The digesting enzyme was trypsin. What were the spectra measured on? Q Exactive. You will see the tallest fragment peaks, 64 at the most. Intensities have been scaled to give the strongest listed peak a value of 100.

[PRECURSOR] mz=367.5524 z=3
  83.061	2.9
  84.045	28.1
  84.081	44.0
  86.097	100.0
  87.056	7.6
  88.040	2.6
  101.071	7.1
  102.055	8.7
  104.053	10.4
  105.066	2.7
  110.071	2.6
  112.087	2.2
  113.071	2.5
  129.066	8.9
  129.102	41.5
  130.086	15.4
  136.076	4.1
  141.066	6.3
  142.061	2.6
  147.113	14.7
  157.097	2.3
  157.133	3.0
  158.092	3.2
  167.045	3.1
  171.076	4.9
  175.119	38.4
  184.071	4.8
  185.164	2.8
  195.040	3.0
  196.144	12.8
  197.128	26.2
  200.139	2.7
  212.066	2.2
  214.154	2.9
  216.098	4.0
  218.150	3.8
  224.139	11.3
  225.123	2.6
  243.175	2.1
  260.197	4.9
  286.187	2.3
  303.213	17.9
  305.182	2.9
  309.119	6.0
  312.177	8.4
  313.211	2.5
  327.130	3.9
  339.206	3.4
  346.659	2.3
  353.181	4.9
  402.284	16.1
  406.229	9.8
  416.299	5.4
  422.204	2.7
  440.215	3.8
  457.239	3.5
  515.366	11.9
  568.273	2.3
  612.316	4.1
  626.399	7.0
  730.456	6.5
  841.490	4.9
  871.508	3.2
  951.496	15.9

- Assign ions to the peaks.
  175.119 = y1; 303.213 = y2; 402.284 = y3; 515.366 = y4; 730.456 = y6; 158.092 = y1-NH3; 286.187 = y2-NH3; 626.399 = y5-NH3; 841.490 = y7-H2O; 224.139 = b2-H2O; 225.123 = b2-NH3; 353.181 = b3-H2O; 440.215 = b4-H2O; 568.273 = b5-H2O; 101.071 = a1; 214.154 = a2; 216.098 = internal-SQ; 84.045 = imm(E-H2O); 84.081 = imm(K-NH3); 86.097 = imm(L/I); 102.055 = imm(E); 112.087 = imm(R-NH3)

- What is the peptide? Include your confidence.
  QLESQLVKR (0.99)

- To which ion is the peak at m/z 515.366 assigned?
  The m/z 515.366 peak is y4, meaning the last 4 residues (LVKR), charge 1+.

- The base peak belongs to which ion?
  What appears at m/z 86.097 is imm(L/I), namely the immonium ion of leucine or isoleucine.

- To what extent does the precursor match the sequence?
  Calculated m/z 367.5523 implies an error of +0.4 ppm.

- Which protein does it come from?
  Protein translocase subunit SecY (secY, A0A0B6AVB0), residues 415 to 423.